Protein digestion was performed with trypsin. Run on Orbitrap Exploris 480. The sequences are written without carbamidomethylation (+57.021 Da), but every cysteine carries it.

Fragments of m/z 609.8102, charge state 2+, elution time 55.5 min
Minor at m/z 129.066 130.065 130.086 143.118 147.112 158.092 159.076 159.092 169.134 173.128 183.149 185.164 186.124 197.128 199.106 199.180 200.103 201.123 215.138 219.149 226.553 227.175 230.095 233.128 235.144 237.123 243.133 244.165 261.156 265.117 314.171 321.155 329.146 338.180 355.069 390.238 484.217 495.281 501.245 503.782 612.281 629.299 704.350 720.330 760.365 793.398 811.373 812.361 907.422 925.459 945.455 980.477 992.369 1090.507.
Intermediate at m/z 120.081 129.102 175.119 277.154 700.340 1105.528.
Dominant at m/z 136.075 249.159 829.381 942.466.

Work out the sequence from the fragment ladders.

The neutral mass is 1217.606 Da for the 2+ precursor at m/z 609.8102.

Series: y; read from: C-terminus; start: water plus a proton (19.018):
y1 175.119: +156.101 = R
y2 338.180: +163.061 = Y
y3 501.245: +163.065 = Y
y4 629.299: +128.054 = Q
y5 700.340: +71.041 = A
y6 829.381: +129.041 = E
y7 942.466: +113.085 = L/I
y8 1105.528: +163.062 = Y
MH+ minus the last y ion: 113.09 = L/I

From a start of one proton (1.007), the b ions read from the N-terminal end:
b2 277.154: +276.147 = possibly L/I + Y (order not shown)
b3 390.238: +113.084 = L/I

Answer: the peptide is LYIEAQYYR, with calculated mass 1217.608 Da. Caveat: nothing in these steps tells L from I.

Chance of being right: 99%
Explained peaks: y(1) 175.12 | y(2) 338.18 | y(3) 501.25 | y(4) 629.30 | y(5) 700.34 | y(6) 829.38 | y(7) 942.47 | y(8) 1105.53 | b(2) 277.15 | b(3) 390.24 | y(1)-NH3 158.09 | y(2)-NH3 321.16 | y(3)-NH3 484.22 | y(4)-NH3 612.28 | y(6)-H2O 811.37 | y(6)-NH3 812.36 | a(2) 249.16 | internal AQ 200.10 | internal IE-CO 215.14 | internal IE 243.13 | internal IEA 314.17 | internal EAQ 329.15 | Imm-Y 136.08